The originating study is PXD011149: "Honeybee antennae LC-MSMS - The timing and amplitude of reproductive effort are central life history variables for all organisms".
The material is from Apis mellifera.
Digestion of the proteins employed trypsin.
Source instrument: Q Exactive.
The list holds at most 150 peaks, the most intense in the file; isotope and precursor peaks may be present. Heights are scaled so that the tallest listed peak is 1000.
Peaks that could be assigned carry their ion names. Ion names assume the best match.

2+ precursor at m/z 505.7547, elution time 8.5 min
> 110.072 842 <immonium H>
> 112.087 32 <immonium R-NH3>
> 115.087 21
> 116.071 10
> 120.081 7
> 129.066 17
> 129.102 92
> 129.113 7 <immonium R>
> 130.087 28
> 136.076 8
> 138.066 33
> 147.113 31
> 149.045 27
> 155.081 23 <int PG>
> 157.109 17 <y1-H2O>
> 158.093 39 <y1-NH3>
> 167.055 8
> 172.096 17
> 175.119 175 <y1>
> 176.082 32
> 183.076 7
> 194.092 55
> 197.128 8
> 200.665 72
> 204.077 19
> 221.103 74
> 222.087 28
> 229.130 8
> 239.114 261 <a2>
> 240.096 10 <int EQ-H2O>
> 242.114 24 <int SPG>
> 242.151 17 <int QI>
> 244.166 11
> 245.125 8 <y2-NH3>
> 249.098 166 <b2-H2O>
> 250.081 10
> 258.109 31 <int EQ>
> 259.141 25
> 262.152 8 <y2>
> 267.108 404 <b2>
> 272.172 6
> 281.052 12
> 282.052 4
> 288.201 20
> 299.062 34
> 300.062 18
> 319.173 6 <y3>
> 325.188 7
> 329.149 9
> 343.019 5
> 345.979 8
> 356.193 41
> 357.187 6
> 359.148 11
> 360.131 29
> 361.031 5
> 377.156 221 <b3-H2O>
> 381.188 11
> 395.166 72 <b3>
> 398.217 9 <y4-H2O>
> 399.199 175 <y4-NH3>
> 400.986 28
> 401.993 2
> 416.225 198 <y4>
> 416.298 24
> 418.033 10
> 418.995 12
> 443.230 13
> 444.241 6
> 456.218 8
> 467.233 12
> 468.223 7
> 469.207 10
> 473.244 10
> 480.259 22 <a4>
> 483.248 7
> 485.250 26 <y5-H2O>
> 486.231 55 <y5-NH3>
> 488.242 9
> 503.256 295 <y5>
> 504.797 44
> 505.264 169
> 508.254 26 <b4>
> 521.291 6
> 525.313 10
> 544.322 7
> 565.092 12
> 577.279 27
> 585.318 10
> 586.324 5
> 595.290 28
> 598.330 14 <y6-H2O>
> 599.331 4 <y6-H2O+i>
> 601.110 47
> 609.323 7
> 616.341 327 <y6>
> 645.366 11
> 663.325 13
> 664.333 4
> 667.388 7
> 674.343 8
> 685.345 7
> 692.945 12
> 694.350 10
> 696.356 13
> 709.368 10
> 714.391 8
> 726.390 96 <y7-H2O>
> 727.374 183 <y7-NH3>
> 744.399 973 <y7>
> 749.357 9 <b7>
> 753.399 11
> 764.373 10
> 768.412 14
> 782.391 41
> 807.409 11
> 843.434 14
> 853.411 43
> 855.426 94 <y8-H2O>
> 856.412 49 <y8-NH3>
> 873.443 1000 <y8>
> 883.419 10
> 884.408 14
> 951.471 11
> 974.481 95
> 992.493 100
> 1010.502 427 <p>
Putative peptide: HEQISPGSR [secure, 99%]
PTMs: none
Molecular formula: C41H67N15O15
Calculated monoisotopic mass: 1009.4941 Da
Precursor error: +0.7 ppm
Bonds covered: 8 of 8
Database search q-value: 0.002
Source protein: Neuroligin-4, Y-linked isoform X1 (LOC413260, A0A7M7R858)
Residues: 27-35
Protein's organism: Apis mellifera
Precursor neutral mass: 1009.495 Da
Residues whose order the peaks leave open: none